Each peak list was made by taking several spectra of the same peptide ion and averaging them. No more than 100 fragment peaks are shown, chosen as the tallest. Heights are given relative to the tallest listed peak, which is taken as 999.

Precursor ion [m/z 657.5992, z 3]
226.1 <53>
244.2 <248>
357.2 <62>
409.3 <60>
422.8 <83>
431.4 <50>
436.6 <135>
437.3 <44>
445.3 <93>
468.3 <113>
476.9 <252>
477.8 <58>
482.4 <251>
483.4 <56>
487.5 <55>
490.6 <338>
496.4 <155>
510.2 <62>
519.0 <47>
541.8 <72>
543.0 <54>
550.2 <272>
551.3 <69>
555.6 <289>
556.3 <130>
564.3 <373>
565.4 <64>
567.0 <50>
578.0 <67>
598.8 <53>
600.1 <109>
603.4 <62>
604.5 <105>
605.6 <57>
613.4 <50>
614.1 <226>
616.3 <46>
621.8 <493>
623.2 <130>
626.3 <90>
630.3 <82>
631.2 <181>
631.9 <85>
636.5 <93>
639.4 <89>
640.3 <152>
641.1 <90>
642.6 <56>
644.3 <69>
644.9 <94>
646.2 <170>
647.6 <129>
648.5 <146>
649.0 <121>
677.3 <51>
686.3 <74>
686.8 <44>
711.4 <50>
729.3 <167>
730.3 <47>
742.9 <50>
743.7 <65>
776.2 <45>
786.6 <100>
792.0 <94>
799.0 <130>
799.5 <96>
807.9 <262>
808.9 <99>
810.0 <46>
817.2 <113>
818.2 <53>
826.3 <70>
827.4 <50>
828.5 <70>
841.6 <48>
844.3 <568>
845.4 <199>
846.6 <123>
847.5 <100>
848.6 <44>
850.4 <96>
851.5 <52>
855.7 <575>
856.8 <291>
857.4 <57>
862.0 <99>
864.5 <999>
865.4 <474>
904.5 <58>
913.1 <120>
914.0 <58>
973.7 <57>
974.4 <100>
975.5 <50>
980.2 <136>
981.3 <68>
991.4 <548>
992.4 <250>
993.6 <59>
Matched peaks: {"244.2": "y2", "357.2": "y3", "729.3": "y6", "844.3": "y7", "422.8": "y7++", "991.4": "y8", "496.4": "y8++", "817.2": "b7", "980.2": "b8", "490.6": "b8++", "564.3": "b9++", "621.8": "b10++", "686.3": "b11++", "807.9": "b13++", "864.5": "b14++", "913.1": "b15++", "226.1": "y2-H2O", "826.3": "y7-H2O", "974.4": "y8-NH3", "855.7": "b14-H2O++ or b14-NH3++", "730.3": "y6 isotope", "818.2": "b7 isotope", "845.4": "y7 isotope", "975.5": "y8-NH3 isotope", "981.3": "b8 isotope", "992.4": "y8 isotope"}
Call: C(+57.02)MHGGNC(+57.02)YFDENELPK
P(correct): 99%
Other candidates: nothing close
Mods: carbamidomethylation on C1 and carbamidomethylation on C7
Monoisotopic mass: 1969.7757 Da
Bonds covered: 8 of 15
Protein match: Low-density lipoprotein receptor-related protein 2 (Lrp2, P98158)
Protein positions: 4385-4400
Taxon: Rattus norvegicus

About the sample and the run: organism=Rattus norvegicus. Precursors were fragmented using CID. Expect fragment mass errors of up to 0.5 m/z.